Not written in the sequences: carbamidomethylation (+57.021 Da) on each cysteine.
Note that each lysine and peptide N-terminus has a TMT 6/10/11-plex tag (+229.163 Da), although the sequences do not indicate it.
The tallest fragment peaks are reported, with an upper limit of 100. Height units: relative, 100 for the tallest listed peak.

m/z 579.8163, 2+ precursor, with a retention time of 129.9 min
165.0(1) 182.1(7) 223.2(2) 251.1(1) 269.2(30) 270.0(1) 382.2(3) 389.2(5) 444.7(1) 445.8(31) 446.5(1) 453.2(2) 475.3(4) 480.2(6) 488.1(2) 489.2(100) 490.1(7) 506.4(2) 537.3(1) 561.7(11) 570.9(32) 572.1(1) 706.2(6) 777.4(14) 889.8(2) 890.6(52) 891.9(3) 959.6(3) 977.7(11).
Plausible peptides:
1. YLAEALSY (confidence 99%)
Modifications: only the fixed ones
Molecular formula: C52[13C]4H84N9[15N]O16
Theoretical neutral mass: 1157.6171 Da
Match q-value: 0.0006
Specificity: one end was not made by the enzyme
Residues whose order the peaks leave open: Y1-L2, A3-A5
Matched peaks: {"b6": 890.6, "precursor-H2O(2+)": 570.9, "y2": 269.2, "b5": 777.4, "b7": 977.7, "y1": 182.1, "b7-H2O": 959.6, "y3": 382.2, "b2": 506.4, "y2-H2O": 251.1}

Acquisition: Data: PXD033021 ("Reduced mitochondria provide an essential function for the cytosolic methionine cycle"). Species: Paratrimastix pyriformis. Sample details: material: cells; tmt channels: differential centrifugation subcellular fractions (LOPIT). Protein digestion was performed with trypsin. Peptides were fragmented with CID and the spectra were recorded on Orbitrap Fusion. Fragment m/z values are accurate only to about 0.5.